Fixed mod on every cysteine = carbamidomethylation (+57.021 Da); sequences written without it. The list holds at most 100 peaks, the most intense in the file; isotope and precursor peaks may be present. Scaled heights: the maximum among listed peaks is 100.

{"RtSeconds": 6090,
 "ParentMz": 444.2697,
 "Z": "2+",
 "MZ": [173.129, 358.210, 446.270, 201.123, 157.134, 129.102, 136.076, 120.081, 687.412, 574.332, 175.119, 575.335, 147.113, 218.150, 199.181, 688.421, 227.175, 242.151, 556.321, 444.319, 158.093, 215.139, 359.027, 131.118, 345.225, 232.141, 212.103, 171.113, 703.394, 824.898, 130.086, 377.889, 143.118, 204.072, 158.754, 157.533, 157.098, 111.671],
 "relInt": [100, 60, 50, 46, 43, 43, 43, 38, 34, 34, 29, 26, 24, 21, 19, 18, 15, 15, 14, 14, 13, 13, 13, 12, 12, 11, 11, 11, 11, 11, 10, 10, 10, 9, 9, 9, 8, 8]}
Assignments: 175.119 = y1 | 232.141 = y2 | 345.225 = y3 | 446.270 = y4 | 574.332 = y5 | 687.412 = y6 | 201.123 = b2 | 158.093 = y1-NH3 | 556.321 = y5-H2O | 173.129 = a2 | 143.118 = int IG-CO | 171.113 = int IG | 199.181 = int LI-CO | 215.139 = int TI | 227.175 = int LI | 242.151 = int IQ | 575.335 = y5+i | 688.421 = y6+i
Putative peptide: SLIQTIGR [0.99]
Theoretical neutral mass: 886.5236 Da | Mass error: +1.4 ppm | Share of listed intensity explained: 54% | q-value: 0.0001 | Protein match: UvrABC system protein B (uvrB, Q7WK66) | Organism: Bordetella bronchiseptica | Order not shown by the fragments: S1-L2

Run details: Sample organism: Bordetella bronchiseptica. The sample: material: cells; medium: Stainer-Scholte medium. Digestion of the proteins employed trypsin. The spectra were recorded on Q Exactive.